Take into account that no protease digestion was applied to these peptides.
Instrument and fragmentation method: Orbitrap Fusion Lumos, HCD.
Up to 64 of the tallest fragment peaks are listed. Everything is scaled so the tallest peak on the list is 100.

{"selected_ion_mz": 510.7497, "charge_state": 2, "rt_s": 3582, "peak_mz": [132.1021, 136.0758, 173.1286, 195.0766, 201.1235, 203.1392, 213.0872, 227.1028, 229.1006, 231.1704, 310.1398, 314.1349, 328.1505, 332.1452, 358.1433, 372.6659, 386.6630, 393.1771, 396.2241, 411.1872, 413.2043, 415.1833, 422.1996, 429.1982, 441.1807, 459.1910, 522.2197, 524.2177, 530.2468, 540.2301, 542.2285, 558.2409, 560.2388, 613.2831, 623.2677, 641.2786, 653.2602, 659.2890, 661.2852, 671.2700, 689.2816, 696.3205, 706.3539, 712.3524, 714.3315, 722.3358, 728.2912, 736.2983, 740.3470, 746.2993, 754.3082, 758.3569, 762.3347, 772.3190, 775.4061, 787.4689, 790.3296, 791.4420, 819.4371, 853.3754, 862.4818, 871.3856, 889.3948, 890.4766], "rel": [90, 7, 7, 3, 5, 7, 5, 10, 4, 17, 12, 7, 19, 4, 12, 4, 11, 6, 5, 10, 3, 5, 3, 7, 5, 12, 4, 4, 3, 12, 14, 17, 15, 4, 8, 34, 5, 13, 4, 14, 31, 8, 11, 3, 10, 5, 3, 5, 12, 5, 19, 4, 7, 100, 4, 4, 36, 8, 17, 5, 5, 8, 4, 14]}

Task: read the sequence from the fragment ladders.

Converting the precursor at m/z 510.7497 (2+) to neutral mass gives 1019.485 Da.

b ladder from the N-terminus, baseline proton = 1.007:
b2 229.1006: +228.0933 = a gap, perhaps D + L/I, or E + V, or M + P, or N + N
b3 358.1433: +129.0427 = E
b4 459.1910: +101.0477 = T
b5 560.2388: +101.0478 = T
b6 689.2816: +129.0428 = E
b7 790.3296: +101.0480 = T
b8 889.3948: +99.0652 = V
Beyond the last b ion, up to the whole peptide (MH+, less water): 113.09 = L/I

Reading, N- to C-terminus: [gap 228.0933]ETTETVL (unresolved stretches are given as masses). L is written for L/I.

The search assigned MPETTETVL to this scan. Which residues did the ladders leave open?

MP accounts for the 228.0933 gap (calc. 228.093).
Total: 1019.485 Da calculated, 1019.485 Da from the precursor.

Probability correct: 95%
Peak annotations:
ion	m/z
y1	132.10
y2	231.17
b2	229.10
b3	358.14
b4	459.19
b5	560.24
b6	689.28
b7	790.33
b8	889.39
b4-H2O	441.18
b5-H2O	542.23
b6-H2O	671.27
b7-H2O	772.32
b8-H2O	871.39
a6	661.29
a7	762.33
internal TV-CO	173.13
internal TV	201.12
internal PE	227.10
internal PET-H2O	310.14
internal ETT-H2O	314.13
internal PET	328.15
internal ETT	332.15
internal PETT	429.20
internal PETTE	558.24
internal PETTET	659.29